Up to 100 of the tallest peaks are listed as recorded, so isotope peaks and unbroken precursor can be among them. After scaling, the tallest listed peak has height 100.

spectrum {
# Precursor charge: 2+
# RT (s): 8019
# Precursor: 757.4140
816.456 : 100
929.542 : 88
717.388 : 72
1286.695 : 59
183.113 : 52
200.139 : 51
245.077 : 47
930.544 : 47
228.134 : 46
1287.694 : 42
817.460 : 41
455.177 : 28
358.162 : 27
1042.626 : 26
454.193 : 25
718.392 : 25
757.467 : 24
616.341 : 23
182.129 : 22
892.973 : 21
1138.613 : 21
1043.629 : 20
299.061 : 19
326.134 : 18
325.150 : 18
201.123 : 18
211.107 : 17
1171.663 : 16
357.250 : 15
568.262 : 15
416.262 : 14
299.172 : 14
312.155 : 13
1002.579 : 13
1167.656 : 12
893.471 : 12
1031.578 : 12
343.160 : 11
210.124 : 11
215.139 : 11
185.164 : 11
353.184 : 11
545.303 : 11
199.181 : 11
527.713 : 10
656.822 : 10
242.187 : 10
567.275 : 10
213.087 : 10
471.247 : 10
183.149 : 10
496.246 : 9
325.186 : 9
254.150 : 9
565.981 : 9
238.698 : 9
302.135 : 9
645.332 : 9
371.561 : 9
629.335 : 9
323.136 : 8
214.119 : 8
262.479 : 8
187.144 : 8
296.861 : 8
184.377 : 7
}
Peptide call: QVDELLVTAEQLR (0.99)
Modified residues: none; Formula: C65H112N18O23; Error: -0.9 ppm; Share of listed intensity explained: 71%; Bonds covered: 9 of 12; From protein: Nitroreductase family protein (CT0345, Q8KFI1); Protein's organism: Chlorobaculum tepidum; Precursor neutral mass: 1512.813 Da; Residues whose order the peaks leave open: Q1-V2, Q11-R13
Peak identities: int VT-18 (183.11), a2 (200.14), int VT (201.12), b2-18 (210.12), b2-17 (211.11), b2 (228.13), int DE (245.08), int TAE (302.14), b3-18 (325.15), b3-17 (326.13), b3 (343.16), int DEL (358.16), y3 (416.26), b4-18 (454.19), b4-17 (455.18), int DELL (471.25), y4 (545.30), b5-18 (567.28), b5-17 (568.26), y5 (616.34), y6 (717.39), y6 13C (718.39), y7 (816.46), y7 13C (817.46), y8 (929.54), y8 13C (930.54), y9 (1042.63), y9 13C (1043.63), y10 (1171.66), y11 (1286.70), y11 13C (1287.69)

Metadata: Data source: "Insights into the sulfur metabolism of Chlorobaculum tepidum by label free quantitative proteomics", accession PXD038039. Organism(s): Chlorobaculum tepidum TLS. Label-free proteomics of the green sulfur bacterium Chlorobaculum tepidum at different metabolic states: sulfur production (10 h), start (20 h) and end (40 h) of sulfur consumption after incubation. Whole cell lysates and purified extracellular sulfur globules were analysed. Sample conditions: material: whole cell lysate; time: 40 hours post incubation. The peptides come from proteins digested with trypsin. MS2 fragmentation method: HCD.